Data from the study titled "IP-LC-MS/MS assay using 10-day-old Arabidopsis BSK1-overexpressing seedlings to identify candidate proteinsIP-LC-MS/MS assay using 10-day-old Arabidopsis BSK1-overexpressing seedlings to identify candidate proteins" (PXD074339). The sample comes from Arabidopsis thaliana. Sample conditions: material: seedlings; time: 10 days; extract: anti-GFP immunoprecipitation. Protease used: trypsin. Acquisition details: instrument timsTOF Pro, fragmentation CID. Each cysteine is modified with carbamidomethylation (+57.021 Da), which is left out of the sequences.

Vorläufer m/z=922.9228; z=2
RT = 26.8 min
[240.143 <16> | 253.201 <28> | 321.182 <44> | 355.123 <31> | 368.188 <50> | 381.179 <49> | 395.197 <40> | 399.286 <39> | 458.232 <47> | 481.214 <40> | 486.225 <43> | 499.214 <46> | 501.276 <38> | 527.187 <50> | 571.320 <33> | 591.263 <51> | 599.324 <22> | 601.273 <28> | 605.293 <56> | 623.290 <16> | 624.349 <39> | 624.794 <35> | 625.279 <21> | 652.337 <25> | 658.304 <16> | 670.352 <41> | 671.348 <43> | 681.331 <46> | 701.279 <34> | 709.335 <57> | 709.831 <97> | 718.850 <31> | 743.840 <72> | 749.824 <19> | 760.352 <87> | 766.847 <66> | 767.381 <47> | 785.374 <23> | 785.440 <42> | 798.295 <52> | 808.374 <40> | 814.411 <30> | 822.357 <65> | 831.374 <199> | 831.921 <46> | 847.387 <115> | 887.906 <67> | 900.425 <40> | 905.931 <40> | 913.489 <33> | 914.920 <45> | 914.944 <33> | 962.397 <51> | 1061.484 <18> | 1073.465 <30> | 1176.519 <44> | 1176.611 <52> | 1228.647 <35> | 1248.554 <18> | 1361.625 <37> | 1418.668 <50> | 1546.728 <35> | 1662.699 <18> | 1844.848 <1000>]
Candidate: ALENGLADVDSHAACSSK 0.90
Modifications: only the fixed ones
Bonds covered: 8 of 17
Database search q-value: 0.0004
Precursor neutral mass: 1843.831 Da
Order taken from the database: A1-N4, G5-A7, V9-D10, S16-K18
Peak identities: 321.182 is y3 | 481.214 is y4 | 623.290 is y6 | 652.337 is b7-NH3 | 709.335 is y14^2+ | 709.831 is y14^2+ M+1 | 760.352 is y7 | 822.357 is y16-NH3^2+ | 847.387 is y8 | 1061.484 is y10 | 1176.519 is y11